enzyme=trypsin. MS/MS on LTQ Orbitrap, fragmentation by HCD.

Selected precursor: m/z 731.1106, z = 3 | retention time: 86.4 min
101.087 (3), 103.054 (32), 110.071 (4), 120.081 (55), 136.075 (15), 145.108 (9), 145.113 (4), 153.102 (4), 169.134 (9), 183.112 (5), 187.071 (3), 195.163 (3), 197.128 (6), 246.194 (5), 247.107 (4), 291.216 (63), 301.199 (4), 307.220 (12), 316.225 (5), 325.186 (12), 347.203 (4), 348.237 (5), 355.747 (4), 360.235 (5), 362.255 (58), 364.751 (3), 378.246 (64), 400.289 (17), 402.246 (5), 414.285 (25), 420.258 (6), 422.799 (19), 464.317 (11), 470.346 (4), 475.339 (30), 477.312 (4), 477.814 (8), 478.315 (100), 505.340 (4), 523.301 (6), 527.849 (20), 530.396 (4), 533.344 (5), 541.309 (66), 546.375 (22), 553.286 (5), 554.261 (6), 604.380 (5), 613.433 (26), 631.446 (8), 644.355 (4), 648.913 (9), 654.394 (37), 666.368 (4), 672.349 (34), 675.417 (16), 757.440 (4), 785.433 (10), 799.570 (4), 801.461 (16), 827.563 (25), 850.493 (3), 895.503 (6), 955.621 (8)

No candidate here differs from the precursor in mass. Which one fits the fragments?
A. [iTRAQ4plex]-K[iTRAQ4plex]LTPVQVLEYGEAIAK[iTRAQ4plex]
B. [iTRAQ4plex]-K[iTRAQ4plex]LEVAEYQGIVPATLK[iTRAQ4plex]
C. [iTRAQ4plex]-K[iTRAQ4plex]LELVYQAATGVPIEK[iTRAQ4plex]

(A)
The counts of b and y ions that match are 16 for A, 3 for B and 4 for C.

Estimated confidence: 0.99
Peak identities:
ion	m/z
imm. Y	136.075
int PV-CO	169.134
int GE	187.071
int PV	197.128
y1	291.216
b3-H2O²⁺	307.220
b3²⁺	316.225
int PVQ	325.186
b4-H2O²⁺	355.747
y2	362.255
b4²⁺	364.751
b5²⁺	414.285
y3	475.339
b6²⁺	478.315
b7²⁺	527.849
b2	530.396
y4	546.375
b3-H2O	613.433
b3	631.446
b9²⁺	648.913
y5	675.417
a5	799.570
b5	827.563
y7	895.503
b6	955.621